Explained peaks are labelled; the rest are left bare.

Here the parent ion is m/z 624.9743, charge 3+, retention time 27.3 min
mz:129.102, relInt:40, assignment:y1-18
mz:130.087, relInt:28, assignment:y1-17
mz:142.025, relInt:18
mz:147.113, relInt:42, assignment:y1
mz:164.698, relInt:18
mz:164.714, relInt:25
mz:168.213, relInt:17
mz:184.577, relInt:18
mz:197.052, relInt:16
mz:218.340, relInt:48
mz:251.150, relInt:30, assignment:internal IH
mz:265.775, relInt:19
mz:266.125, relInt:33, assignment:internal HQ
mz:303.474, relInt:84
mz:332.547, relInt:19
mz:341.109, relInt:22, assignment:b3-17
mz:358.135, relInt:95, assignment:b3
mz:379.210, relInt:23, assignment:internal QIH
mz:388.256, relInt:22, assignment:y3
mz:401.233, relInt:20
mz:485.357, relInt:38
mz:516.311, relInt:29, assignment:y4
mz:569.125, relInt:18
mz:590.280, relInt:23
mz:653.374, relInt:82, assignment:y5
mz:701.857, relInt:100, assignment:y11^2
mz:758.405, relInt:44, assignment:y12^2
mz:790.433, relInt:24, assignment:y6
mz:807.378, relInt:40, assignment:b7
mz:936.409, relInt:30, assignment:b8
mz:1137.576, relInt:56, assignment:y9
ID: NDQIHQAEFHHQQIK (prob. 0.99)
PTMs: none
Formula: C81H121N27O25
Theoretical neutral mass: 1871.9027 Da
Precursor mass error: -0.9 ppm
Matched intensity: 66%
Measured neutral mass: 1871.901 Da
Order taken from the database: N1-Q3, H5-Q6, Q13-I14

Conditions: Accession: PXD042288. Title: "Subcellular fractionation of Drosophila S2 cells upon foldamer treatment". Sample organism: Drosophila melanogaster. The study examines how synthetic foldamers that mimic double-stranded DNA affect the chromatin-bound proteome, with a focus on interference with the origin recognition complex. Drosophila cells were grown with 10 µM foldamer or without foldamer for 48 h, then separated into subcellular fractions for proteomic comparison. Sample details: material: cultured cells; medium: Schneider's Drosophila medium; time: 48 h. Protein cleavage by trypsin. Fragmentation: HCD; instrument: Q Exactive HF.